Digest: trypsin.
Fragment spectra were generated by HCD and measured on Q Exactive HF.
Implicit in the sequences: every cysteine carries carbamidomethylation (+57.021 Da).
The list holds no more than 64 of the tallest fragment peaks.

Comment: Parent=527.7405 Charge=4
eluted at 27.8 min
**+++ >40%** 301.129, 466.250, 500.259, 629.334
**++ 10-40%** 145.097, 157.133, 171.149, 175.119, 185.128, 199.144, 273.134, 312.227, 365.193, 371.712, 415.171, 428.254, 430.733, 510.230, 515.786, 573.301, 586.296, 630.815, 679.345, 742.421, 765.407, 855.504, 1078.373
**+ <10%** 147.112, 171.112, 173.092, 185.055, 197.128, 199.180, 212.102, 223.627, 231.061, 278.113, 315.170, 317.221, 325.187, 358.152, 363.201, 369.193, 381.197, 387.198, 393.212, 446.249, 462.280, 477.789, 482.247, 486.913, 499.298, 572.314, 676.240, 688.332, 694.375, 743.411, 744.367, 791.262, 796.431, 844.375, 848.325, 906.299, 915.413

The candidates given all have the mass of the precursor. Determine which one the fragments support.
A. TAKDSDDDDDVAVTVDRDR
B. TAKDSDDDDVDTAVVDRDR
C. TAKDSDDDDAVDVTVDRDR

TAKDSDDDDDVAVTVDRDR, labeled A. The counts of b and y ions that match are 13 for A, 9 for B and 10 for C.

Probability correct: 0.99
Ions assigned:
* 145.097 = a2
* 173.092 = b2
* 175.119 = y1
* 223.627 = y3(2+)
* 301.129 = b6-NH3(2+)
* 358.152 = b7-H2O(2+)
* 381.197 = y6(2+)
* 430.733 = y7(2+)
* 446.249 = y3
* 466.250 = y8(2+)
* 515.786 = y9(2+)
* 573.301 = y10(2+)
* 630.815 = y11(2+)
* 688.332 = y12(2+)
* 744.367 = y6-NH3
* 848.325 = b8
* 1078.373 = b10